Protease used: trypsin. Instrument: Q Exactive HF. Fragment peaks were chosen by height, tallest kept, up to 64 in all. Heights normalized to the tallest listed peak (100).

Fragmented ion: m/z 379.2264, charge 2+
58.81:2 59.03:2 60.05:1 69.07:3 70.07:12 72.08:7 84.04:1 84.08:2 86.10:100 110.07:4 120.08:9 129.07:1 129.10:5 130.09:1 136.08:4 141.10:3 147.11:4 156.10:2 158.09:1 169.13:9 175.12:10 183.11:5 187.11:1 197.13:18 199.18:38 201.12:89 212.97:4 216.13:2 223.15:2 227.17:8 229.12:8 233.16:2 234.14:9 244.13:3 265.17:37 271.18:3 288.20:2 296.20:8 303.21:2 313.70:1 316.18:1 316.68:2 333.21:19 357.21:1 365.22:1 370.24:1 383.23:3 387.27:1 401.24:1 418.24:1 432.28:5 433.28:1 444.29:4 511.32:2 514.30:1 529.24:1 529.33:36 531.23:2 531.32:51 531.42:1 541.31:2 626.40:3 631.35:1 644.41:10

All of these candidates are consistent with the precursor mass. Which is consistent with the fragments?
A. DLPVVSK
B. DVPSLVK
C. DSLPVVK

A. Per candidate, the matched b and y ions number 7 for A, 1 for B and 1 for C.

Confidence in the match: near certain, 98%
Fragment ions:
ion	m/z
imm(S)	60.05
imm(P)	70.07
imm(V)	72.08
imm(K-NH3)	84.08
imm(L/I)	86.10
y1-H2O	129.10
y1-NH3	130.09
y1	147.11
internal PV-CO	169.13
internal VS	187.11
internal PV	197.13
a2	201.12
y2-H2O	216.13
b2	229.12
y2	234.14
y5++	265.17
internal PVV	296.20
y3	333.21
internal PVVS	383.23
y4	432.28
y5-H2O	511.32
y5	529.33